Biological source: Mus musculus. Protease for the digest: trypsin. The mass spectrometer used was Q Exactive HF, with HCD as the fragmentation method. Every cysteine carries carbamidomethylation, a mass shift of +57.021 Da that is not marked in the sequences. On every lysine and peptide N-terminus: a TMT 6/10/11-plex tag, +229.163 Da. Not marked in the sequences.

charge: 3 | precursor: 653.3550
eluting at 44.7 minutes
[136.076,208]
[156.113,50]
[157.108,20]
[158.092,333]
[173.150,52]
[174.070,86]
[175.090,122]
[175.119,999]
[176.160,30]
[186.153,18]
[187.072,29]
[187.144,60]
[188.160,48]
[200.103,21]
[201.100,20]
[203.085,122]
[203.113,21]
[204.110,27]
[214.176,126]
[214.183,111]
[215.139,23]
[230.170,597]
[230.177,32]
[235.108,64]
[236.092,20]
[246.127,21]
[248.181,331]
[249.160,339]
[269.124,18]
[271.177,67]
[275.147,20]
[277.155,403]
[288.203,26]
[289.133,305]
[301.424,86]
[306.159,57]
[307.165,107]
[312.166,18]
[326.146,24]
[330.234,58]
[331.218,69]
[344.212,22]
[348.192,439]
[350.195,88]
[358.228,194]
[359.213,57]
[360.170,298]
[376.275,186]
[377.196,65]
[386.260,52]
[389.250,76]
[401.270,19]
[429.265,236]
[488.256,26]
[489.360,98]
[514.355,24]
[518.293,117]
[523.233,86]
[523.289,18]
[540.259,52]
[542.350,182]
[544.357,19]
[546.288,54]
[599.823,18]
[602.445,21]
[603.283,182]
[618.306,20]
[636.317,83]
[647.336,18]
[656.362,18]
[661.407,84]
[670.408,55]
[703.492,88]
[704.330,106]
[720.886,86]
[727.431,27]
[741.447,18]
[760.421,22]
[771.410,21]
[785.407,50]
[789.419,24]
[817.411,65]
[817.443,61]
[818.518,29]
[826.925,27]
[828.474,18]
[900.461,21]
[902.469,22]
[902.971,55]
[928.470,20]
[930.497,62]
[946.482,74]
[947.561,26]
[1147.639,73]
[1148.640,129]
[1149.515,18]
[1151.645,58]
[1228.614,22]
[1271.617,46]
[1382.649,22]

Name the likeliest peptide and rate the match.
QALQGEREGLEETLR (high)

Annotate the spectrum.
y1-H2O	157.11
y1-NH3	158.09
y1	175.12
cleaved tag	230.17
y2-NH3	271.18
y2	288.20
a1	330.23
b1	358.23
y3	389.25
a2	401.27
b2	429.27
a3	514.36
y4	518.29
b3	542.35
b9(2+)	599.82
y11-NH3(2+)	636.32
y5	647.34
b10(2+)	656.36
b4	670.41
b11(2+)	720.89
b5	727.43
y6	760.42
b12(2+)	785.41
y7	817.44
b13-H2O(2+)	826.93
y8-H2O	928.47
y8	946.48
y11-NH3	1271.62